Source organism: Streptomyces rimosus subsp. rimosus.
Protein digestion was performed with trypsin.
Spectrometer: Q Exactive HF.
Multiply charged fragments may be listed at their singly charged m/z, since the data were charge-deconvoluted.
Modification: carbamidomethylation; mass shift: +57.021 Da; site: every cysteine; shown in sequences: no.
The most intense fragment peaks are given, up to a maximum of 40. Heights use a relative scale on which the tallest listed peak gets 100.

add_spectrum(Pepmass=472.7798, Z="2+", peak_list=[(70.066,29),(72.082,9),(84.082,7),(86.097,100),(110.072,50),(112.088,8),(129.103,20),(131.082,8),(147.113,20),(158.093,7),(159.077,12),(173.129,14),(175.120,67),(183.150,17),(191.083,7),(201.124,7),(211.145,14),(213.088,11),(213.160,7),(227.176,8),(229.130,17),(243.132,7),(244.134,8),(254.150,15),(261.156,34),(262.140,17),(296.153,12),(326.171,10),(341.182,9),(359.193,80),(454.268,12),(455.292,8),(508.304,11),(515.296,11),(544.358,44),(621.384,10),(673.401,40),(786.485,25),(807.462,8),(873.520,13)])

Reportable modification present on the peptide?
No modifications to list.

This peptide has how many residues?
The peptide is 9 residues long.

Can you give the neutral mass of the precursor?
943.545 Da [(m/z − 1.00728) × 2].

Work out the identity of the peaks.
y1 = 175.12, y5 = 544.36, y6 = 673.40, y7 = 786.49, y8 = 873.52, b2 = 159.08, y1-17 = 158.09, b3-18 = 254.15, a2 = 131.08, internal SL-28 = 173.13, internal SL = 201.12, Imm-K-17 = 84.08, Imm-L/I = 86.10, Imm-R-17 = 112.09

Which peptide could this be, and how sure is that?
1) ASLEAGLKR [99%]

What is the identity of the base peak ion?
The ion Imm-L/I accounts for m/z 86.097: the immonium ion of leucine or isoleucine.

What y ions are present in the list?
y1, y5, y6, y7 and y8.

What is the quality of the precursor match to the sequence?
Expected m/z 472.7798; deviation 0.0 ppm.